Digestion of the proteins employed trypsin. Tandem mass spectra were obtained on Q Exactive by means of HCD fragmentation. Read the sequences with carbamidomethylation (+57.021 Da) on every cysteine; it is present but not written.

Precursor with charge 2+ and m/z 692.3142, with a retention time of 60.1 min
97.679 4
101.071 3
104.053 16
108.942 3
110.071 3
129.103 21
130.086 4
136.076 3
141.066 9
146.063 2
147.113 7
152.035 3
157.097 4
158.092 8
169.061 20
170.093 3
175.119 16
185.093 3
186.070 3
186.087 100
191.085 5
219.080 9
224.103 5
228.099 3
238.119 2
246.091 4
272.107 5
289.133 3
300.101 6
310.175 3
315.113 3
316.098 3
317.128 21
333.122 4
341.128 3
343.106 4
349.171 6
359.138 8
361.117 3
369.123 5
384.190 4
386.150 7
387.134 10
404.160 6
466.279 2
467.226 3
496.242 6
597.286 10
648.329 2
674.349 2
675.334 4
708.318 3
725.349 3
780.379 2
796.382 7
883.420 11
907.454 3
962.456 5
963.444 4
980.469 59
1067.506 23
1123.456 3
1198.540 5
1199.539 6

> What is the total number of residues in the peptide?
13 amino acid residues.

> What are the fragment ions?
147.113 y1 | 349.171 y3 | 496.242 y4 | 597.286 y5 | 725.349 y6 | 796.382 y7 | 883.420 y8 | 980.469 y9 | 1067.506 y10 | 1198.540 y11 | 186.087 b2 | 317.128 b3 | 404.160 b4 | 129.103 y1-H2O | 130.086 y1-NH3 | 708.318 y6-NH3 | 962.456 y9-H2O | 963.444 y9-NH3 | 169.061 b2-NH3 | 300.101 b3-NH3 | 386.150 b4-H2O | 387.134 b4-NH3 | 158.092 a2 | 289.133 a3 | 157.097 internal-SP-CO | 185.093 internal-SP | 191.085 internal-MS-CO | 219.080 internal-MS | 246.091 internal-NM | 315.113 internal-NMS-H2O | 333.122 internal-NMS | 384.190 internal-PSAQ | 101.071 immonium Q | 104.053 immonium M | 1199.539 y11 isotope

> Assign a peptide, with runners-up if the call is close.
ANMSPSAQTFSDK
How sure: 99%

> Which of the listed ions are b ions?
b2, b3 and b4.

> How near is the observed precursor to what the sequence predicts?
Using the theoretical m/z of 692.3141, one obtains an error of +0.2 ppm.

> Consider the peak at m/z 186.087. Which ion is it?
Identity of m/z 186.087: b2 - the first 2 residues (AN), charge 1+.